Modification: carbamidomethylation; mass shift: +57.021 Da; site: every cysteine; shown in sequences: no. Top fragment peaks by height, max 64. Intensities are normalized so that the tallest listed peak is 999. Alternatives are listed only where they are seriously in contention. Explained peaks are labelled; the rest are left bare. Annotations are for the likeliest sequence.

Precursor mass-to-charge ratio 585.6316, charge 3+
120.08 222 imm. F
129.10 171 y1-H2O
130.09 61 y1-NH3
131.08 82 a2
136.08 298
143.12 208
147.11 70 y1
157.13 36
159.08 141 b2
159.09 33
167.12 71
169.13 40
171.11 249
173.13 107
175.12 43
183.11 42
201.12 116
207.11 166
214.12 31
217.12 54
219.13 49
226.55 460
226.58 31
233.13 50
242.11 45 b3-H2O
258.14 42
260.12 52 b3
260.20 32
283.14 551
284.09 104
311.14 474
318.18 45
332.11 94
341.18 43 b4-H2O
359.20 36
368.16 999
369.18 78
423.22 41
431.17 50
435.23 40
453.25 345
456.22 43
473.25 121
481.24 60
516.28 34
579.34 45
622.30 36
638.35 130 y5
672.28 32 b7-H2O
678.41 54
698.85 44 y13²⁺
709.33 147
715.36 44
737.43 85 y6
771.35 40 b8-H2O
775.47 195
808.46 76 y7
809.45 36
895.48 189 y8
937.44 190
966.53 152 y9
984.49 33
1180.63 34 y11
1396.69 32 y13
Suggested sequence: TGTVTDDVASAVSEFKK
How sure: 0.99
Modified residues: none
Formula: C75H123N19O29
Monoisotopic mass: 1753.8734 Da
Explained intensity: 22%
Cleavages seen: 10 of 16
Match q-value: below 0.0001
Protein's organism: Fervidobacterium pennivorans
Measured neutral mass: 1753.873 Da
Residues whose order the peaks leave open: T1-G2, T5-D6, D7-V8, S13-K16

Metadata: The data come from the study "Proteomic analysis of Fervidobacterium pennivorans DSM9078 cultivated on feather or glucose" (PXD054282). The sample analysed here came from Fervidobacterium pennivorans DSM 9078. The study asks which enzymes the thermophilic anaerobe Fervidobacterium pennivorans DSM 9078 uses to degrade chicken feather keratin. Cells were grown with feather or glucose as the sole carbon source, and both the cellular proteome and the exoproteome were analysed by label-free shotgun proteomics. Recorded for this sample: strain: DSM 9078; genome: CP003260. Enzyme used for proteolysis: trypsin. MS used: Orbitrap Exploris 480.